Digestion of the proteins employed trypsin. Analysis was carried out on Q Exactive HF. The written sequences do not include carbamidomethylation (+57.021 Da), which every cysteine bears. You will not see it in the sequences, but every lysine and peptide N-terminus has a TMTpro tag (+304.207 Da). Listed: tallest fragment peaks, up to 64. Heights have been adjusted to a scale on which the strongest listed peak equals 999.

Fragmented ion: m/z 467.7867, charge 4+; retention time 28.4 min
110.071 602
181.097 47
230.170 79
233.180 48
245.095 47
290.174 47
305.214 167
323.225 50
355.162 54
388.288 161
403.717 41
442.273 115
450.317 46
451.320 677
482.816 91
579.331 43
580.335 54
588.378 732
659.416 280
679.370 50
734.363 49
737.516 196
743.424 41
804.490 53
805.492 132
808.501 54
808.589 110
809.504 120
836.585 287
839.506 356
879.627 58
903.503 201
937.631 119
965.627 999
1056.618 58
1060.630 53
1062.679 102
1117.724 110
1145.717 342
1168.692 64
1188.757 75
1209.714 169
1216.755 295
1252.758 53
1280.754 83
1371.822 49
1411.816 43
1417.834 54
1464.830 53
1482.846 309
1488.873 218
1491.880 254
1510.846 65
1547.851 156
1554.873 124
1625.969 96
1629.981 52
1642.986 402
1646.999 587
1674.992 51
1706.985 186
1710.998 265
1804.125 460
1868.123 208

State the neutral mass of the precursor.
Evaluating 4 × (m/z − 1.00728) gives 1867.118 Da.

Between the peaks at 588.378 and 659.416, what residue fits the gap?
Peak-to-peak difference 71.038; matches alanine (A), residue mass 71.037.

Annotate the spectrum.
y1	451.320
y2	588.378
y3	659.416
y5	903.503
b1	737.516
b2	836.585
b3	965.627
b4	1062.679
b5	1209.714
b6	1280.754
y5-CH4SO	839.506
b5-CH4SO	1145.717
b6-CH4SO	1216.755
a2	808.589
a3	937.631
a6	1252.758
p	1868.123
int PM(ox)	245.095
immonium H	110.071
tag ion	305.214

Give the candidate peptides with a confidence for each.
KVEPM(ox)AHK 0.99

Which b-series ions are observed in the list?
b1, b2, b3, b4, b5 and b6.